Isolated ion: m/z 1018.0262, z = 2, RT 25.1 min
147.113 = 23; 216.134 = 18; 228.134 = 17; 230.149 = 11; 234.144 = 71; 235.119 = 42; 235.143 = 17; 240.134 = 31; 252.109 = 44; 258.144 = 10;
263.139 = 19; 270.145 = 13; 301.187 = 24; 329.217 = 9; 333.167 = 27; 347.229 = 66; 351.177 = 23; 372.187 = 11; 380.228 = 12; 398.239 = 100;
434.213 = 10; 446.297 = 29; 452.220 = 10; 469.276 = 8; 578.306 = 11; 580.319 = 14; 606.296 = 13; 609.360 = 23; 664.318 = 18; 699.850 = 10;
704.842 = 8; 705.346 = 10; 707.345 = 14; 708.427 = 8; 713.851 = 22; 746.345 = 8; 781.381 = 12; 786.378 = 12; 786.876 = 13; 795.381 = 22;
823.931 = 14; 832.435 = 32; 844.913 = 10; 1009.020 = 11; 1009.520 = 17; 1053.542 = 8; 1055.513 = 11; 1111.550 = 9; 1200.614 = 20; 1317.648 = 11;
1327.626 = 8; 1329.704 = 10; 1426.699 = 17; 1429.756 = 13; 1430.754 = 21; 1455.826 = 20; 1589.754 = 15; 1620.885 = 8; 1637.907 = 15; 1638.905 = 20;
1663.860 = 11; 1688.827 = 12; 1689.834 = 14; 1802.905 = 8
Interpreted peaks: [(147.11, "y1 +K"), (234.14, "y2 +S"), (347.23, "y3 +L"), (446.30, "y4 +V"), (609.36, "y5 +Y"), (708.43, "y6 +V"), (1053.54, "y9 +ESE"), (1200.61, "y10 +F"), (1429.76, "y12 +TK"), (1663.86, "y14 +PH"), (832.44, "y14++"), (258.14, "b3 +GSI"), (372.19, "b4 +N"), (606.30, "b6 +PH"), (707.35, "b7 +T"), (1111.55, "b10 +KFE"), (1327.63, "b12 +SE"), (664.32, "b12++"), (1426.70, "b13 +V"), (713.85, "b13++"), (1589.75, "b14 +Y"), (795.38, "b14++"), (1688.83, "b15 +V"), (844.91, "b15++"), (216.13, "y2-H2O"), (329.22, "y3-H2O"), (823.93, "y14-NH3++"), (240.13, "b3-H2O"), (704.84, "b13-H2O++"), (786.38, "b14-H2O++"), (786.88, "b14-NH3++"), (230.15, "a3"), (578.31, "a6"), (1009.02, "prec-H2O++"), (1009.52, "prec-NH3++"), (228.13, "internal-IN"), (235.12, "internal-PH"), (235.14, "internal-VY-CO"), (263.14, "internal-VY"), (705.35, "b13-H2O++ 13C"), (1430.75, "y12 13C"), (1689.83, "b15 13C")]
Candidates, best first:
#1 GSINPHTKFESEVYVLSK | secure, 99%
Modifications: none
Chemical formula: C92H143N23O29
Monoisotopic mass: 2034.0422 Da
Intensity explained: 65%
Cleavages seen: 13 of 17
Organism: Aliivibrio salmonicida
Precursor neutral mass: 2034.038 Da

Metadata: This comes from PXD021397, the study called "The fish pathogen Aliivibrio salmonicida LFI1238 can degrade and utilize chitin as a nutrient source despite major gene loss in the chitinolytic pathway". The sample is from Aliivibrio salmonicida LFI1238. Experimental condition: strain: LFI1238; medium: minimal medium with 1% beta-chitin as sole carbon source; time: mid-exponential phase. Protein digestion was performed with trypsin. Fragmentation was carried out by HCD, with Q Exactive as the instrument.